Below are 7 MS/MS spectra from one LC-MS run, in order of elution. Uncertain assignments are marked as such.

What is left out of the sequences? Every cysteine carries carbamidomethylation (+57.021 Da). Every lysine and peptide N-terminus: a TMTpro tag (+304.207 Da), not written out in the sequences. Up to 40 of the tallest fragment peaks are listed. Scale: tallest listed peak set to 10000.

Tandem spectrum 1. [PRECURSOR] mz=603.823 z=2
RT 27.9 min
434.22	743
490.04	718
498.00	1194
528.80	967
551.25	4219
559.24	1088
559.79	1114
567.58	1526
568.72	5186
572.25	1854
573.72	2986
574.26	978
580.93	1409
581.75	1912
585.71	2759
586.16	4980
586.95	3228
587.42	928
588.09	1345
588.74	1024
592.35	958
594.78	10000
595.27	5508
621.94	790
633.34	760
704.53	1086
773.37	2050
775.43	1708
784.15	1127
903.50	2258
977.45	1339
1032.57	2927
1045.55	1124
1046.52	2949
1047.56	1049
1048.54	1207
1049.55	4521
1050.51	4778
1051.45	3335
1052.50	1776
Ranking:
1. EAQAAQER | 0.80
Measured neutral mass: 1205.631 Da
Fragment annotation: {"434.22": "b(1)", "574.26": "y(5)", "594.78": "parent-H2O²⁺", "633.34": "b(3)", "704.53": "b(4)", "773.37": "y(7)", "775.43": "b(5)", "903.50": "b(6)", "1032.57": "b(7)"}

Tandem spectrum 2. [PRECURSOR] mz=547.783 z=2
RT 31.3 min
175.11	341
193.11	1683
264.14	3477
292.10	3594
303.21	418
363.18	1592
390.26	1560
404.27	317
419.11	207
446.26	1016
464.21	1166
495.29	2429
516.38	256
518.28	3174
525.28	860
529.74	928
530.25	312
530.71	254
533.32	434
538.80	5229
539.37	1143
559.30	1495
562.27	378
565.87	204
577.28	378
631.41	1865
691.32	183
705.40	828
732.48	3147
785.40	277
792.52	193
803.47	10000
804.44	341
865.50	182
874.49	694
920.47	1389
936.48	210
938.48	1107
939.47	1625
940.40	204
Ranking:
1. CPEASAR | 0.25
Measured neutral mass: 1093.551 Da
Fragment annotation: {"175.11": "y(1)", "404.27": "y(4)", "516.38": "y(5)-NH3", "533.32": "y(5)", "538.80": "parent-H2O²⁺", "562.27": "b(2)", "691.32": "b(3)", "920.47": "b(6)"}

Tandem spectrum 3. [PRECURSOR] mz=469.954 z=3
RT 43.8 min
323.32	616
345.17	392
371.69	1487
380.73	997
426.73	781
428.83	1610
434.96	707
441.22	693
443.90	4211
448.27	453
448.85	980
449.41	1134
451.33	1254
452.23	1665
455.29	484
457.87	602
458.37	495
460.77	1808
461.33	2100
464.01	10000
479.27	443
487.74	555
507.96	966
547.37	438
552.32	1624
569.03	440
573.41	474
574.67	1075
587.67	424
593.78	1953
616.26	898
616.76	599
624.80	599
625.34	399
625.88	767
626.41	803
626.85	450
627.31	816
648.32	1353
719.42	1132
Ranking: no peptide assigned
Measured neutral mass: 1406.840 Da

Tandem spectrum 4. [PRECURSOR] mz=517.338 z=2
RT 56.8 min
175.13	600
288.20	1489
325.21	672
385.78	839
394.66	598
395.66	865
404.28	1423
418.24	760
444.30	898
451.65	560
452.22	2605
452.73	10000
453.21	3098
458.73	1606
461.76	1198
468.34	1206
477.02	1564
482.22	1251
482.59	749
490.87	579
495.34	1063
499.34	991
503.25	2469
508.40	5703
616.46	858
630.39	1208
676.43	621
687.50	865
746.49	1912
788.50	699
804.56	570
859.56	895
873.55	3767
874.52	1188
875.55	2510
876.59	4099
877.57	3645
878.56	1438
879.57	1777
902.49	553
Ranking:
1. VVLATAR | 0.85
Measured neutral mass: 1032.661 Da
Order not fixed by the main ion series: none
Fragment annotation: {"175.13": "y(1)", "404.28": "b(1)", "418.24": "y(4)", "503.25": "b(2)", "508.40": "parent-H2O²⁺", "616.46": "b(3)", "630.39": "y(6)", "687.50": "b(4)", "788.50": "b(5)", "859.56": "b(6)"}

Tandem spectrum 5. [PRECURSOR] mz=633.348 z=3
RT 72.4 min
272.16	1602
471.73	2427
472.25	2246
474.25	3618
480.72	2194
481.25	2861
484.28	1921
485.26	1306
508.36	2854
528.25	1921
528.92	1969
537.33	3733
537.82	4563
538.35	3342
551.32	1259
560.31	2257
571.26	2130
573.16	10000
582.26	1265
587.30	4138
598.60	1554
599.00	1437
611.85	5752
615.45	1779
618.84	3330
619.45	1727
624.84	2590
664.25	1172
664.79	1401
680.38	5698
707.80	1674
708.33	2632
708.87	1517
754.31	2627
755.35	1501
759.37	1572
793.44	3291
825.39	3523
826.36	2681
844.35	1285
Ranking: unknown
Measured neutral mass: 1897.022 Da

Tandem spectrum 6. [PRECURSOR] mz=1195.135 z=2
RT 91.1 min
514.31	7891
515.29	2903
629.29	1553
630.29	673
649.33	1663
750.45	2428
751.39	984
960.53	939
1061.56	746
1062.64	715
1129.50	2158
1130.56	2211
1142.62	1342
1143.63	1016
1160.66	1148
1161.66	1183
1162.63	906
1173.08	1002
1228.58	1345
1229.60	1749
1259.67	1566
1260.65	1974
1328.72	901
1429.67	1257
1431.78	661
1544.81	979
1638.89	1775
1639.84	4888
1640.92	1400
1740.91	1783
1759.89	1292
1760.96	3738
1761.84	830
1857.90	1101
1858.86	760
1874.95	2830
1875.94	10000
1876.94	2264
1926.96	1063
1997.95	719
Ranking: no reliable match
Measured neutral mass: 2388.255 Da

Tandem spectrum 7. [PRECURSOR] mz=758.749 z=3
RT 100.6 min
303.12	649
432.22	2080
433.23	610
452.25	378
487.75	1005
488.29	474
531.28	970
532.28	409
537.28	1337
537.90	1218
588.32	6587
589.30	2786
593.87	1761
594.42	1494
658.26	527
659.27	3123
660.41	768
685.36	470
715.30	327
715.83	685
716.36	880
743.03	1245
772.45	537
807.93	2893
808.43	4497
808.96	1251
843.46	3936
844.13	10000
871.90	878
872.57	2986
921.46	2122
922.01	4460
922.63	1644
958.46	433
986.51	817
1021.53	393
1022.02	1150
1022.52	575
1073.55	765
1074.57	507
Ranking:
1. VTPTEAAVIEDALAGVEAGR via the M+1 peak | 0.90
Measured neutral mass: 2273.225 Da (M+1 peak)
Order not fixed by the main ion series: V1-A6, G19-R20
Fragment annotation: {"303.12": "y(3)", "432.22": "y(4)", "433.23": "y(4) iso1", "452.25": "b(6)²⁺", "487.75": "b(7)²⁺", "531.28": "y(5)", "532.28": "y(5) iso1", "537.28": "b(8)²⁺", "588.32": "y(6)", "589.30": "y(6) iso1", "593.87": "b(9)²⁺", "658.26": "b(10)²⁺", "659.27": "y(7)", "660.41": "y(7) iso1", "716.36": "b(11)²⁺", "772.45": "y(8)", "808.43": "b(13)²⁺", "843.46": "y(9)", "871.90": "b(15)²⁺", "922.01": "b(16)²⁺", "958.46": "y(10)", "986.51": "b(17)²⁺", "1022.02": "b(18)²⁺", "1073.55": "b(8)", "1074.57": "b(8) iso1"}

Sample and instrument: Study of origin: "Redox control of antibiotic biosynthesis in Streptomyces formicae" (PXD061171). The specimen is from Streptomyces formicae. Conditions of this sample: material: whole-cell biomass; medium: SFM agar; time: 5 days growth. Proteins were proteolysed with trypsin. Fragmentation was carried out by CID, with Orbitrap Eclipse as the instrument. The fragment scans are low resolution (about ±0.5 m/z).